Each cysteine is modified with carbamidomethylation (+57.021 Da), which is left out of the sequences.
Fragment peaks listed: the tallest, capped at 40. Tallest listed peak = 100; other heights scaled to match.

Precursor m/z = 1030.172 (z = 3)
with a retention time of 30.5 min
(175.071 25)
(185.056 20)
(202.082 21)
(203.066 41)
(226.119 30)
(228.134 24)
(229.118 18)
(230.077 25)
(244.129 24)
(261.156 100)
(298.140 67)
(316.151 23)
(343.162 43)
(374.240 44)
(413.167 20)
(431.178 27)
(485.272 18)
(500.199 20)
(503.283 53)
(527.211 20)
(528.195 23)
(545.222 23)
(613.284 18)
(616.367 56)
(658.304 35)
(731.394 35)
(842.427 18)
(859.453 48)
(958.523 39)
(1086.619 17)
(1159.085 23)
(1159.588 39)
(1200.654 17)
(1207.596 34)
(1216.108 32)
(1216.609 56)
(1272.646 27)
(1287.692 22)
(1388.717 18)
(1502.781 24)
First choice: DSLDNLNSNLNEKENTSNKVQDIEINK (0.99)
Modified residues: none
Elemental formula: C126H210N38O52
Intensity explained: 93%
From protein: Uncharacterized protein (Fjoh_2052, A5FI92)
Location: 65-91
Order taken from the database: D1-S2, S8-E14, N15-T16, N26-K27
Marked peaks: 175.071 -> a2; 185.056 -> b2-H2O; 202.082 -> int. NS; 203.066 -> b2; 228.134 -> int. NL; 229.118 -> int. LD; 230.077 -> int. DN; 244.129 -> y2-NH3; 261.156 -> y2; 298.140 -> b3-H2O; 316.151 -> b3; 343.162 -> int. LDN; 374.240 -> y3; 413.167 -> b4-H2O; 431.178 -> b4; 485.272 -> y4-H2O; 503.283 -> y4; 527.211 -> b5-H2O; 528.195 -> b5-NH3; 545.222 -> b5; 616.367 -> y5; 658.304 -> b6; 731.394 -> y6; 842.427 -> y7-NH3; 859.453 -> y7; 958.523 -> y8; 1086.619 -> y9; 1159.085 -> y20++; 1159.588 -> y20++ 13C; 1200.654 -> y10; 1207.596 -> y21-NH3++; 1216.108 -> y21++; 1216.609 -> y21++ 13C; 1272.646 -> y22++; 1287.692 -> y11; 1502.781 -> y13

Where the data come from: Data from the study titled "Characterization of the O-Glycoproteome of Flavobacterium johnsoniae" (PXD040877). Sample organism: Flavobacterium johnsoniae UW101. Sample conditions: strain: UW101; extract: SDS-PAGE gel bands, trypsin digest. Cleavage enzyme: trypsin. Measured on Orbitrap Fusion Lumos.